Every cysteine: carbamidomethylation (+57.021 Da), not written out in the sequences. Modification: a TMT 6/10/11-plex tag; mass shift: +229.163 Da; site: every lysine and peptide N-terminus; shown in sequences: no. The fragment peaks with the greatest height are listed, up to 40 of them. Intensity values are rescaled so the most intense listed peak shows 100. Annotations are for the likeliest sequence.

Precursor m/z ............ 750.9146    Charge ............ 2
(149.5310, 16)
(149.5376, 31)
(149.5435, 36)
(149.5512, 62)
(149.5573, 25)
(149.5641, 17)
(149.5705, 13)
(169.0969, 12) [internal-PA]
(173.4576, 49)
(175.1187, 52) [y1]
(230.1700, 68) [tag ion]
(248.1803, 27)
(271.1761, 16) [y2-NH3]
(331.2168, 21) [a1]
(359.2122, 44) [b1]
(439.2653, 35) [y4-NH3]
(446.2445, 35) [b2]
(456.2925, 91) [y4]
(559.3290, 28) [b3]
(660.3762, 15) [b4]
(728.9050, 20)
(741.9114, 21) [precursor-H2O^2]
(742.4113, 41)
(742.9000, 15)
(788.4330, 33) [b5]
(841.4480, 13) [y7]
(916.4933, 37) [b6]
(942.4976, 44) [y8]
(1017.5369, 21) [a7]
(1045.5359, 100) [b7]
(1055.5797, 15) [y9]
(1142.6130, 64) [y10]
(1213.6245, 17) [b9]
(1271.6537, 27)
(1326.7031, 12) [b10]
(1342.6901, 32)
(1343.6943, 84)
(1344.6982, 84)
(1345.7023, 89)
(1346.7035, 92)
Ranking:
1. ESITQQEPALR [99%]
Modified residues: only the fixed ones
Molecular formula: C61[13C]4H110N17[15N]O22
Mass error: -0.0 ppm
Matched intensity: 51%
Taxon: Homo sapiens
Residues the ladder does not order: P8-A9

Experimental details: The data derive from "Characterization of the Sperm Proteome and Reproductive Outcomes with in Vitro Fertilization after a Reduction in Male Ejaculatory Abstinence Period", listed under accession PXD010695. Species of origin: Homo sapiens. Digestion was done with trypsin. How were the spectra acquired? On Orbitrap Fusion, using HCD.